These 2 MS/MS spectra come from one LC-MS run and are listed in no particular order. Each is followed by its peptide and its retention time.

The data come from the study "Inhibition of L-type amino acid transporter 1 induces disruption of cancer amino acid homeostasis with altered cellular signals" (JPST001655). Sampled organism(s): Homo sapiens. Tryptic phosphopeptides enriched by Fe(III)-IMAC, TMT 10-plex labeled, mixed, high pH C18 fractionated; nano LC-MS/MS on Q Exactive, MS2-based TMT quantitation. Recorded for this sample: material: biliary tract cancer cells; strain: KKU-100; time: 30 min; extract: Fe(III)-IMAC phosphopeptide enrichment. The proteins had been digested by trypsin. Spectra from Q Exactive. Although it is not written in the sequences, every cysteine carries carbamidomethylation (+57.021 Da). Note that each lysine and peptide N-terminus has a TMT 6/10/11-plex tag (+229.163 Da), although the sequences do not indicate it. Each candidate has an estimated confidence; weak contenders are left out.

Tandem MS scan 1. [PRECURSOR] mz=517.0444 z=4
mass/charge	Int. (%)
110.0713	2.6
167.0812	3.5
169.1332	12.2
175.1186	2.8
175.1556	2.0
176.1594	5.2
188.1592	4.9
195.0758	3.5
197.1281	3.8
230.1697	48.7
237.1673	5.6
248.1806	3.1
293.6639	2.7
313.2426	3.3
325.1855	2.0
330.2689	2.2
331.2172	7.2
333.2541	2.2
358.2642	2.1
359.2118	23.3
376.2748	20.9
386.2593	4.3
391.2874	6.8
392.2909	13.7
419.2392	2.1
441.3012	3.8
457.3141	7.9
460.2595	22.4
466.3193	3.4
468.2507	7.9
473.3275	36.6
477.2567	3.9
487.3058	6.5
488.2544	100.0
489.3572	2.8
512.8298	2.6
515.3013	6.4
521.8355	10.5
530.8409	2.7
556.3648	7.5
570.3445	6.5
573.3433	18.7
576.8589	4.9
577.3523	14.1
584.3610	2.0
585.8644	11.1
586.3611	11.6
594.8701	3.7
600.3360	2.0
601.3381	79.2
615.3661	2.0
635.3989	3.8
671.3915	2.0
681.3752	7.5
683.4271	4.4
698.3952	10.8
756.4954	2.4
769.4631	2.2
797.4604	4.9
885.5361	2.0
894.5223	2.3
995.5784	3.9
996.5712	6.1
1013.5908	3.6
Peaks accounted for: 488.2544 [b2], 601.3381 [b3], 230.1697 [cleaved tag], 473.3275 [y2], 359.2118 [b1], 460.2595 [a2], 376.2748 [y1], 573.3433 [a3], 169.1332 [int(PV-CO)], 586.3611 [y6-H3PO4 2+ isotope], 585.8644 [y6-H3PO4 2+], 698.3952 [b4], 521.8355 [y5-H3PO4 2+], 457.3141 [y4-H3PO4 2+], 556.3648 [y3-H3PO4], 331.2172 [a1], 487.3058 [int(EK)], 237.1673 [y2 2+], 797.4604 [b5], 635.3989 [y7-H3PO4 2+], 197.1281 [int(PV)], 769.4631 [a5], 358.2642 [y1-H2O], 325.1855 [int(PVQ)], 615.3661 [int(QEK)]
Candidate: EEIPVQEKT[Phospho]PK [99%]
Recorded at 54.8 min

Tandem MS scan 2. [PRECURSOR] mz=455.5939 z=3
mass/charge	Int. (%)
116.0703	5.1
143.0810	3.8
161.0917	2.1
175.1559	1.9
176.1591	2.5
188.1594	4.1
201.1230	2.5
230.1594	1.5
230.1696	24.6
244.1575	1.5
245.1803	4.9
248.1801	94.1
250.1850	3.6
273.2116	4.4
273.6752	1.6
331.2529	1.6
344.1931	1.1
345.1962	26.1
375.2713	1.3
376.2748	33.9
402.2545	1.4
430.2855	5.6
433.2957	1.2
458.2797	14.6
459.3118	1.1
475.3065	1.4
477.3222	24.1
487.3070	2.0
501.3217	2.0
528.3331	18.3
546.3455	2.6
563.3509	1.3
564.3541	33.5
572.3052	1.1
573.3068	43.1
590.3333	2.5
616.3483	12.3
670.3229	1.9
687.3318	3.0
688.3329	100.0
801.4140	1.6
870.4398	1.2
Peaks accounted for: 688.3329 [b4], 573.3068 [b3], 376.2748 [y1], 564.3541 [y3], 345.1962 [b1], 230.1696 [cleaved tag], 477.3222 [y2], 458.2797 [b2], 430.2855 [a2], 546.3455 [y3-H2O], 201.1230 [int(IS)], 670.3229 [b4-H2O], 273.6752 [y3-H2O 2+], 801.4140 [b5], 230.1594 [y2-H2O 2+], 870.4398 [b6-H2O], 459.3118 [y2-H2O]
Candidate: DLDDISTK [99%]
Recorded at 57.2 min